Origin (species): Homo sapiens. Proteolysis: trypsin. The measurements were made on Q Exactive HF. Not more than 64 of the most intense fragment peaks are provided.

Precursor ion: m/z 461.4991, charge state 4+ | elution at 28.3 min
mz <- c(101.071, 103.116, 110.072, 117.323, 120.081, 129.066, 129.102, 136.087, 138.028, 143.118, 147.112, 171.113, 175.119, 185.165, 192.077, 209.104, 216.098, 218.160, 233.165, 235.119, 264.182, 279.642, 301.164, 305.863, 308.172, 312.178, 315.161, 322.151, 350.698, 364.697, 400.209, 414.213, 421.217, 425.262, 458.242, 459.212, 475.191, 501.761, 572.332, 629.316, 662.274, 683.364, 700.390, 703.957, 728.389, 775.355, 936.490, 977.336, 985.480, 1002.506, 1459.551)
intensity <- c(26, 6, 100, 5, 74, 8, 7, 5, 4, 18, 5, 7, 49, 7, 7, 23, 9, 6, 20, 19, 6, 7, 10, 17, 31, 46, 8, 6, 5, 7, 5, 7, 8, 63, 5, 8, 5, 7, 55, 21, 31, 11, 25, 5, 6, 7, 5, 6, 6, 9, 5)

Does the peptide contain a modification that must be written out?
The answer is no.

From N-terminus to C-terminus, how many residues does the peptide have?
16 residues.

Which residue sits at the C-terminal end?
R (arginine).

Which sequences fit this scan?
* VAHPSHVLSSQQFLHR - almost certain, 99%

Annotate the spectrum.
Imm-Q = 101.071, Imm-H = 110.072, Imm-F = 120.081, a2 = 143.118, b2 = 171.113, y1 = 175.119, internal AH = 209.104, internal SQ = 216.098, internal HP = 235.119, b3 = 308.172, y2 = 312.178, b6^2+ = 315.161, internal HPS = 322.151, y5^2+ = 350.698, b7^2+ = 364.697, internal PSHV = 421.217, y3 = 425.262, y7^2+ = 458.242, internal HPSH = 459.212, y8^2+ = 501.761, y4 = 572.332, b6 = 629.316, y5-NH3 = 683.364, y5 = 700.390, b7 = 728.389, y8-NH3 = 985.480, y8 = 1002.506

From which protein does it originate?
Calsyntenin-3 (CLSTN3, Q9BQT9), residues 807 to 822.

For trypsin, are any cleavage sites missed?
No missed sites.